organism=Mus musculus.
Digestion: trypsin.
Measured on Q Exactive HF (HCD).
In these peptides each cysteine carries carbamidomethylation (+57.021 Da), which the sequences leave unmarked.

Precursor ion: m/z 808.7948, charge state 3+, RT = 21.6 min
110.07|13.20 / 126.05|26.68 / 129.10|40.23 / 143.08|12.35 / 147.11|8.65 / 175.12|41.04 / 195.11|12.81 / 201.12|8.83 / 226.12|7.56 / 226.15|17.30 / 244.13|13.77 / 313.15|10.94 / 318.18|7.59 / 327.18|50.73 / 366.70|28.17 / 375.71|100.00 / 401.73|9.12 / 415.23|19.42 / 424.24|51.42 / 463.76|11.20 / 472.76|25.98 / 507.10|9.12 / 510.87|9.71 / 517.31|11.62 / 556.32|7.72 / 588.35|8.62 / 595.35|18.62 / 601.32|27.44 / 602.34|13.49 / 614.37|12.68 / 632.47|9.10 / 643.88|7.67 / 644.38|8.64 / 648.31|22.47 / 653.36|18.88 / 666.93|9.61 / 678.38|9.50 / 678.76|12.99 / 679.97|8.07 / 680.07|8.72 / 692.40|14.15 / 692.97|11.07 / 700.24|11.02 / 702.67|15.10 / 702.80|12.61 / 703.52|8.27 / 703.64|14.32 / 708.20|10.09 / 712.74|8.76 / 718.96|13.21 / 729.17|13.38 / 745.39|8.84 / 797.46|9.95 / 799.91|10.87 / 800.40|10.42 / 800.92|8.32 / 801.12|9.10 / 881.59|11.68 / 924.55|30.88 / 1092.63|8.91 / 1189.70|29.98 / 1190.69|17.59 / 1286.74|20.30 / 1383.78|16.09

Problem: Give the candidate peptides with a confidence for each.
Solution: AATSPKPPPPPPPPPAPPKPETKK (very high)

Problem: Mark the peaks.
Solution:
129.10: y1-H2O
143.08: b2
147.11: y1
195.11: int. PP
226.12: b3-H2O
226.15: int. PK
244.13: b3
313.15: b4-H2O
318.18: b7-H2O++
327.18: b7++
366.70: b8-H2O++
375.71: b8++
415.23: b9-H2O++
424.24: b9++
463.76: b10-H2O++
472.76: b10++
517.31: int. PKPPP
556.32: b6
588.35: int. PPAPPK
595.35: y11++
614.37: int. PKPPPP
643.88: y12++
644.38: y12++ isotope
653.36: b7
692.40: y13++
924.55: y8
1092.63: y10
1189.70: y11
1286.74: y12
1383.78: y13

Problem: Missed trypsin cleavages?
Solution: Missed after K23; count 1.

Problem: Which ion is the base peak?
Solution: At m/z 375.71 the ion is b8++, which denotes the first 8 residues (AATSPKPP), charge 2+.

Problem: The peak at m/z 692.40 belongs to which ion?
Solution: Assignment for m/z 692.40: y13++, i.e. the last 13 residues (PPPPAPPKPETKK), charge 2+.

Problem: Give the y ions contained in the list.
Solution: y1, y8, y10, y11, y12 and y13.